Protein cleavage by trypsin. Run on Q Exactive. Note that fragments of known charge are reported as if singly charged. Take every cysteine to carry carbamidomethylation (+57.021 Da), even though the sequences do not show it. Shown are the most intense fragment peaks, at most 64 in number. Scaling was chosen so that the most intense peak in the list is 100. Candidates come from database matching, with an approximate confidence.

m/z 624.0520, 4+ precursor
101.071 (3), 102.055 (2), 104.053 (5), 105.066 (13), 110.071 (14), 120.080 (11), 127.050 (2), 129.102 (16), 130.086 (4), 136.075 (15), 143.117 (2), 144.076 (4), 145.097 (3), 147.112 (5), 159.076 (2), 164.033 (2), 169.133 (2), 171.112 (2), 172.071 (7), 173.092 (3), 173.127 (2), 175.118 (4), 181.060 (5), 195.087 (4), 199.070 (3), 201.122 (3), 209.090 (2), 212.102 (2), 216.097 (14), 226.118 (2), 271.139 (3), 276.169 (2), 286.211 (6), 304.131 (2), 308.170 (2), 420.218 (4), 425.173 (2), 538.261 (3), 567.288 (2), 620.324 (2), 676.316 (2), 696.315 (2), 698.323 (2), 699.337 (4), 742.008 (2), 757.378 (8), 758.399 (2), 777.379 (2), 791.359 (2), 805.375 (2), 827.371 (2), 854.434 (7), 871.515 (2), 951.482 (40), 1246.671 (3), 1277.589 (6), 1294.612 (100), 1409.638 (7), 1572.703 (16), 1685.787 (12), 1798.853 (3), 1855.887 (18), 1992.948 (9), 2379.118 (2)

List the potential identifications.
NGVTEHGIIYDPVRDEMFSASR
Chance of being right: 0.99

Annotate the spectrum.
| m/z | ion |
|---|---|
| 102.06 | immonium E |
| 104.05 | immonium M |
| 110.07 | immonium H |
| 120.08 | immonium F |
| 136.08 | immonium Y |
| 143.12 | int GI-CO |
| 144.08 | a2 |
| 159.08 | int SA |
| 171.11 | int GI |
| 172.07 | b2 |
| 173.13 | int VT-CO |
| 175.12 | y1 |
| 195.09 | int HG |
| 201.12 | int VT |
| 271.14 | b3 |
| 308.17 | int HGI |
| 420.22 | y4 |
| 425.17 | int TEHG |
| 567.29 | y5 |
| 696.32 | y12-H2O++ |
| 698.32 | y6 |
| 791.36 | b8-NH3 |
| 827.37 | y7 |
| 1277.59 | y11-NH3 |
| 1294.61 | y11 |
| 1409.64 | y12 |
| 1572.70 | y13 |
| 1685.79 | y14 |
| 1798.85 | y15 |
| 1855.89 | y16 |
| 1992.95 | y17 |
| 2379.12 | y21 |

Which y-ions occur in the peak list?
y1, y4, y5, y6, y7, y11, y12, y13, y14, y15, y16, y17 and y21.

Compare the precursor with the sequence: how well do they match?
Compared with the calculated m/z (624.0511), the error amounts to +1.4 ppm.